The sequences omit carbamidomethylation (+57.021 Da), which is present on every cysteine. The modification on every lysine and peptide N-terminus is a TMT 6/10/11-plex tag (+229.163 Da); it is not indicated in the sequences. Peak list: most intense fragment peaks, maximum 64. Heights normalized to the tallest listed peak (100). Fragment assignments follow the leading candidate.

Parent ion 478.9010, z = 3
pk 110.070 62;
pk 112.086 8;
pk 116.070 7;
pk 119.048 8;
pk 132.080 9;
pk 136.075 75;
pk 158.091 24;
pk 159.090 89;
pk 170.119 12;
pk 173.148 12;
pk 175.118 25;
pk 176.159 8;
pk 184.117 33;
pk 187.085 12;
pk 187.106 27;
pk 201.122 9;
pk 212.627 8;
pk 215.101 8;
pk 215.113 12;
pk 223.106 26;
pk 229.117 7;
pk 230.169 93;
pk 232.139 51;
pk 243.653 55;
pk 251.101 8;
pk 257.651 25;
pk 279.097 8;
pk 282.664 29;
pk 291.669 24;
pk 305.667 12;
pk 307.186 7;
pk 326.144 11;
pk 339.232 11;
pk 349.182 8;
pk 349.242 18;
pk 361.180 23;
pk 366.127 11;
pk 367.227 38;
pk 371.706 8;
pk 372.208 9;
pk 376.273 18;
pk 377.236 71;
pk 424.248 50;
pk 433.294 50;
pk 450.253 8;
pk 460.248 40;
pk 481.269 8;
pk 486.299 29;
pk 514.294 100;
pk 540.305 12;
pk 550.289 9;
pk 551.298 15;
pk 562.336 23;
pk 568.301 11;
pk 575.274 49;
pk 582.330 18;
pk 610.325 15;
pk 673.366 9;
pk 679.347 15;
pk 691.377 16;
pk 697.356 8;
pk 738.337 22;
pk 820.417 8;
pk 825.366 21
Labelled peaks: immonium H at 110.070 | immonium R-NH3 at 112.086 | immonium Y at 136.075 | y(1)-NH3+ at 158.091 | immonium W at 159.090 | y(1)+ at 175.118 | b(1)++ at 184.117 | int DV-CO at 187.106 | int VE-CO at 201.122 | b(2)++ at 212.627 | int DV at 215.101 | y(2)-NH3+ at 215.113 | int SY-CO at 223.106 | int VE at 229.117 | whole tag at 230.169 | y(2)+ at 232.139 | int SY at 251.101 | int YD at 279.097 | b(3)++ at 305.667 | a(1)+ at 339.232 | b(4)++ at 349.182 | y(3)+ at 361.180 | int SYD at 366.127 | b(1)+ at 367.227 | b(2)+ at 424.248 | y(4)+ at 460.248 | y(5)+ at 575.274 | a(3)+ at 582.330 | b(3)+ at 610.325 | b(4)-H2O+ at 679.347 | b(4)+ at 697.356 | y(6)+ at 738.337 | y(7)+ at 825.366
ID: HGWSYDVEGR (99%)
Modified residues: only the fixed ones; Precursor error: -5.5 ppm; Share of listed intensity explained: 59%; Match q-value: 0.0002

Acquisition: Peptides were produced with trypsin as the protease. Fragmentation | HCD.